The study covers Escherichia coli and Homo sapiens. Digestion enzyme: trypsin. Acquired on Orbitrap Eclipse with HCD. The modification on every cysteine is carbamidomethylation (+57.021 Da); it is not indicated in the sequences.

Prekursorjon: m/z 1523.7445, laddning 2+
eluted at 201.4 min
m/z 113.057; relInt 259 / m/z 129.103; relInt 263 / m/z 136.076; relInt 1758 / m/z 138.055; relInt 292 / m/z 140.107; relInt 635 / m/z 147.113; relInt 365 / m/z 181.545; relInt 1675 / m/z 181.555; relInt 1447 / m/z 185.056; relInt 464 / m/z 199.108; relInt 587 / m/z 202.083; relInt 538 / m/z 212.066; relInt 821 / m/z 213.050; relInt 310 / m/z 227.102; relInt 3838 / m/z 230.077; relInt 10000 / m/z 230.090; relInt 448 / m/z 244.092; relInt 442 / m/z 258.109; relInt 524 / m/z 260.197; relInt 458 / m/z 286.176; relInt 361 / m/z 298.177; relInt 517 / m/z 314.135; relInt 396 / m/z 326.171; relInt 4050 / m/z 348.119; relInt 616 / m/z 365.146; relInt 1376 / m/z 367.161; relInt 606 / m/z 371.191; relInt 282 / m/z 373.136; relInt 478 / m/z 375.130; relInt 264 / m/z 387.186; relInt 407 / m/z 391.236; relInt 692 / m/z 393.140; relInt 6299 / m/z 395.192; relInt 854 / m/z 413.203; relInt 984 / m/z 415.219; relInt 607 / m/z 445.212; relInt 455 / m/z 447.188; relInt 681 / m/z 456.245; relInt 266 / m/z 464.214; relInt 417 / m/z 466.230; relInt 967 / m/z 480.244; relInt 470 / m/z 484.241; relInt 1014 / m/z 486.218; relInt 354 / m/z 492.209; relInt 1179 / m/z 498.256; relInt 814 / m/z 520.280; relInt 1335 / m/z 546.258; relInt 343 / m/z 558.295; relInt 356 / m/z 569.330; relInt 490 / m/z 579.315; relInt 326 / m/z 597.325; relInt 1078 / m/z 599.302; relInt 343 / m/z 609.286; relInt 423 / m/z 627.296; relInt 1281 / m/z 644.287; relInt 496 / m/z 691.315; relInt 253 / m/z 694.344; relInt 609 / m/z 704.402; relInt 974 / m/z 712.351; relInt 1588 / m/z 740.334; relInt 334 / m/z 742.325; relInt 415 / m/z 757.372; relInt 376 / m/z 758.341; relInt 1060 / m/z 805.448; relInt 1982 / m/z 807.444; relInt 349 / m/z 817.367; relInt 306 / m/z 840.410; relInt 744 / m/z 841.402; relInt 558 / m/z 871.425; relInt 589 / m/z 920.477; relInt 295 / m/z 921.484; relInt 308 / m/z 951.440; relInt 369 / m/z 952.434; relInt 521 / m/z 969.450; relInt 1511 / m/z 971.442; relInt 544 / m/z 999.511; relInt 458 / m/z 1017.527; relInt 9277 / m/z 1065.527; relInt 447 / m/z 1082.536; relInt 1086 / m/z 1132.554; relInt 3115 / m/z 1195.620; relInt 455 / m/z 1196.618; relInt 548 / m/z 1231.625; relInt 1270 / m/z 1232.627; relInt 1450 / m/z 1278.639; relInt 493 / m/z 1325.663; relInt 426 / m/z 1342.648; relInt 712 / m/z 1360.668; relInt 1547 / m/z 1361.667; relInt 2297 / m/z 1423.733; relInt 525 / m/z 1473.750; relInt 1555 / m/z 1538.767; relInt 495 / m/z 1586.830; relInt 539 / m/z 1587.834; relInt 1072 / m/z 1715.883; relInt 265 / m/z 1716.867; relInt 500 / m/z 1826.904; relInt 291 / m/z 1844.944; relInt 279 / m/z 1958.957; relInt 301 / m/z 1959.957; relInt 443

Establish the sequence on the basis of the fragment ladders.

For precursor m/z 1523.7445 and charge 2+: neutral mass 3045.474 Da.

Series: y; read from: C-terminus; start: water plus a proton (19.018):
y1 147.113: +128.095 = K
y2 260.197: +113.084 = L/I
y3 391.236: +131.039 = M
y4 520.280: +129.044 = E
y? 704.402: +184.122 = a mass that would fit A + L/I
y? 805.448: +101.046 = T
y? 920.477: +115.029 = D
y? 1017.527: +97.050 = P
y? 1132.554: +115.027 = D
y? 1231.625: +99.071 = V
y? 1360.668: +129.043 = E
y? 1473.750: +113.082 = L/I
y? 1586.830: +113.080 = L/I
y? 1715.883: +129.053 = E
y? 1958.957: +243.074 = a mass that would fit D + Q, or E + N
From the last y ion to the whole peptide (MH+): 1087.52 = a stretch of undetermined residues

b-ion series, N-terminus onward, starting at 1.007 (a proton):
b2 230.077: +229.070 = a mass that would fit D + N
b3 393.140: +163.063 = Y
b4 492.209: +99.069 = V
b? 817.367: +325.158 = a stretch of undetermined residues

b 817.367 plus y 1958.957 differs from the neutral mass plus two protons by 271.17 = a stretch of undetermined residues

That gives {229.070}YV{325.158}{271.17}{243.074}ELLEVDPDT{184.122}EMLK; these steps do not settle the rest. Any L could be I.

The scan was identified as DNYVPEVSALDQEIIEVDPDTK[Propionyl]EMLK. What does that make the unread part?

Gap 229.070 -> DN (229.070)
Gap 325.158 -> PEV (325.164)
Gap 271.17 -> SAL (271.153)
Gap 243.074 -> DQ (243.086)
Gap 184.122 -> K[Propionyl] (184.121)
The whole peptide comes to 3045.474 Da, against 3045.474 measured.

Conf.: 90%
Matched peaks: 129.103 is y1-H2O; 136.076 is imm(Y); 147.113 is y1; 199.108 is int PE-CO; 202.083 is a2; 212.066 is b2-H2O; 213.050 is b2-NH3; 227.102 is int PE; 230.077 is b2; 244.092 is int DQ; 258.109 is int QE; 260.197 is y2; 286.176 is int TK[Propionyl]; 314.135 is int PDT; 326.171 is int VPE; 365.146 is a3; 371.191 is int QEI; 373.136 is int DQE; 375.130 is b3-H2O; 387.186 is int EVSA; 391.236 is y3; 393.140 is b3; 413.203 is int PEVS; 415.219 is int TK[Propionyl]E; 445.212 is int K[Propionyl]EM; 464.214 is a4; 484.241 is int PEVSA; 486.218 is int LDQE; 492.209 is b4; 498.256 is int PDTK[Propionyl]; 520.280 is y4; 546.258 is int TK[Propionyl]EM; 558.295 is int K[Propionyl]EML; 597.325 is int PEVSAL; 627.296 is int PDTK[Propionyl]E; 704.402 is y5; 758.341 is int PDTK[Propionyl]EM; 805.448 is y6; 817.367 is b7; 920.477 is y7; 921.484 is y7 iso1; 999.511 is y8-H2O; 1017.527 is y8; 1132.554 is y9; 1231.625 is y10; 1232.627 is y10 iso1; 1342.648 is y11-H2O; 1360.668 is y11; 1361.667 is y11 iso1; 1473.750 is y12; 1586.830 is y13; 1715.883 is y14; 1826.904 is y15-NH3; 1958.957 is y16; 1959.957 is y16 iso1